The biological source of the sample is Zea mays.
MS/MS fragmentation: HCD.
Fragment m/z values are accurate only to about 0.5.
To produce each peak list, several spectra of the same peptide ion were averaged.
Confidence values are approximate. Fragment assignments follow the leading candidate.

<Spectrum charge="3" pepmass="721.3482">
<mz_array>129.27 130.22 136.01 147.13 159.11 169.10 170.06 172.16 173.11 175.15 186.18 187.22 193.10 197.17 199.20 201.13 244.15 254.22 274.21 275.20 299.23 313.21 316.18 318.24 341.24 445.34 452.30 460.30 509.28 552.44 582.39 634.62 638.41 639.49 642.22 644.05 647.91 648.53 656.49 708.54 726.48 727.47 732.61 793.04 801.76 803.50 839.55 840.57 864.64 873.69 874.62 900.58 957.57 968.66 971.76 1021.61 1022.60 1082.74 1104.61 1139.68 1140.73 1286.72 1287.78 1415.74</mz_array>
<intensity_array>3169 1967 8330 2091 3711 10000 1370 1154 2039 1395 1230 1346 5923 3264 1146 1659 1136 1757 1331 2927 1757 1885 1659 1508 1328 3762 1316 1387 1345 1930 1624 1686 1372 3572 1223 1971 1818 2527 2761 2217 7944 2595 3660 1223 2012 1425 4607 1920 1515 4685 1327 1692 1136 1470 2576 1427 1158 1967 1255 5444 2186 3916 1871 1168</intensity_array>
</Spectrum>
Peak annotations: 147.13 -> y1 +K; 275.20 -> y3 +GA; 445.34 -> y5 +GI; 582.39 -> y6 +H; 639.49 -> y7 +G; 726.48 -> y8 +S; 839.55 -> y9 +L; 968.66 -> y10 +E; 1082.74 -> y11 +N; 1139.68 -> y12 +G; 1286.72 -> y13 +F; 644.05 -> y13++; 1415.74 -> y14 +E; 708.54 -> y14++; 801.76 -> y15++ +W; 873.69 -> y17++ +GS; 971.76 -> y19++ +PV; 318.24 -> b3 +GYP; 864.64 -> y17-H2O++; 193.10 -> a2; 136.01 -> Y immonium; 159.11 -> W immonium; 727.47 -> y8 M+1; 840.57 -> y9 M+1; 1140.73 -> y12 M+1; 1287.78 -> y13 M+1
Ranking: {"GYPVGSWEFGNELSGHGIGAK": 0.99}
Matched intensity: 54%
Bonds covered: 16 of 20